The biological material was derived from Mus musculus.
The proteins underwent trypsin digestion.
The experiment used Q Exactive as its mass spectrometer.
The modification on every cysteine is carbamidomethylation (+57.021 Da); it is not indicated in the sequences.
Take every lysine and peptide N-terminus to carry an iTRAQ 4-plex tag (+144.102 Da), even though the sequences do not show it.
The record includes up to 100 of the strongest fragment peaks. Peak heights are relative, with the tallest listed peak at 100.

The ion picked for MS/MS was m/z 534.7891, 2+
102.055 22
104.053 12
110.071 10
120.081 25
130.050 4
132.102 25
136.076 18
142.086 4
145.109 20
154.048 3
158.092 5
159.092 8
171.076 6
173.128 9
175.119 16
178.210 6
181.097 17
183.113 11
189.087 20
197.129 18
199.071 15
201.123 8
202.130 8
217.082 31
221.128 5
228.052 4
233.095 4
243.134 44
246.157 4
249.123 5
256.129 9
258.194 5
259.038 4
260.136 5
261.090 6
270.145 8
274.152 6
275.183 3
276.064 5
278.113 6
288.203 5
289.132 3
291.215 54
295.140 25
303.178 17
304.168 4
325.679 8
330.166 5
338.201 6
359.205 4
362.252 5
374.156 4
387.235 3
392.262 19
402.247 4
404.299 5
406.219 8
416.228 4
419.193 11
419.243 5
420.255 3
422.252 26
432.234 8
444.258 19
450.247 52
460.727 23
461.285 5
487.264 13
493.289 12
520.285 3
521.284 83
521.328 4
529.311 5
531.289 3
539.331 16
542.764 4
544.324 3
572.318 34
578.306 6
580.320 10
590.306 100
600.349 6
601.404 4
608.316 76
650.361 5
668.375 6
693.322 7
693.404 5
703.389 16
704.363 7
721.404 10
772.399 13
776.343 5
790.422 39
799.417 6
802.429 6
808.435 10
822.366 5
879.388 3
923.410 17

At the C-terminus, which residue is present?
The residue is leucine or isoleucine (L/I).

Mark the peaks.
- 132.102: y1
- 202.130: b1
- 303.178: b2
- 450.247: b3
- 521.284: b4
- 608.316: b5
- 721.404: b6
- 808.435: b7
- 243.134: y2-18
- 330.166: y3-18
- 432.234: b3-18
- 590.306: b5-18
- 703.389: b6-18
- 790.422: b7-18
- 275.183: a2
- 422.252: a3
- 493.289: a4
- 580.320: a5
- 693.404: a6
- 173.128: int SL-28
- 183.113: int SL-18
- 189.087: int SE-28
- 199.071: int SE-18
- 201.123: int SL
- 217.082: int SE
- 221.128: int TF-28
- 249.123: int TF
- 102.055: immonium E
- 120.081: immonium F
- 145.109: cleaved tag

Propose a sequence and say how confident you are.
GTFASLSEL
Confidence: very high

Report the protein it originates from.
Hemoglobin subunit beta-2 (Hbb-b2, P02089), residues 84 to 92; number of other genes with the same peptide: 5.

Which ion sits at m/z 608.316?
The signal at m/z 608.316 is annotated b5: the first 5 residues (GTFAS), charge 1+.